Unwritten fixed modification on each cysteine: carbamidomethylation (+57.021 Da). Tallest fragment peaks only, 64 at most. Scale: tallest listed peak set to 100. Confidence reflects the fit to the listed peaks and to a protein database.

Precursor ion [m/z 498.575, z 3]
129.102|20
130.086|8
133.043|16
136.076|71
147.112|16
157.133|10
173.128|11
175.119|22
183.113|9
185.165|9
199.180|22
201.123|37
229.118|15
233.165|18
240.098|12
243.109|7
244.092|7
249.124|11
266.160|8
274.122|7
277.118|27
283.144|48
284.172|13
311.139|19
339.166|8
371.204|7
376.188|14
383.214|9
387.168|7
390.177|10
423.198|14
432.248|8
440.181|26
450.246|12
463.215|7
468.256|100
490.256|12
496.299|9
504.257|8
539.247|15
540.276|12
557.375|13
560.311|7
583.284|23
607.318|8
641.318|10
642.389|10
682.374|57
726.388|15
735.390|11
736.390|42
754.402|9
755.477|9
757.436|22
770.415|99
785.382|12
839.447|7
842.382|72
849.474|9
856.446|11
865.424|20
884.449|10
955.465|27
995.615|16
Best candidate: YFEVICVDPSHK
Confidence in the match: confident, 99%
Modified residues: only the fixed ones; Molecular formula: C68H100N16O20S; Calculated monoisotopic mass: 1492.7021 Da; Cleavages seen: 9 of 11; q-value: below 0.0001; Stretches of unproven order: Y1-F2, C6-V7
Peak identities: 129.102: y1-H2O+, 130.086: y1-NH3+, 133.043: imm C(cam), 136.076: imm Y, 147.112: y1+, 266.160: y2-H2O+, 283.144: a2+, 284.172: y2+, 311.139: b2+, 371.204: y3+, 376.188: internal FEV, 440.181: b3+, 450.246: y4-H2O+, 468.256: y4+, 539.247: b4+, 583.284: y5+, 842.382: y7+, 955.465: y8+

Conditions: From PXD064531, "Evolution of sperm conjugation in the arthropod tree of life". Sample conditions: organism: Cuerna striata; material: spermatostyles (pooled from several males); extract: SDS-PAGE gel slice, in-gel tryptic digest; fraction: gel slice 3. Proteins were subjected to digestion with trypsin. Instrument | Orbitrap Fusion Lumos.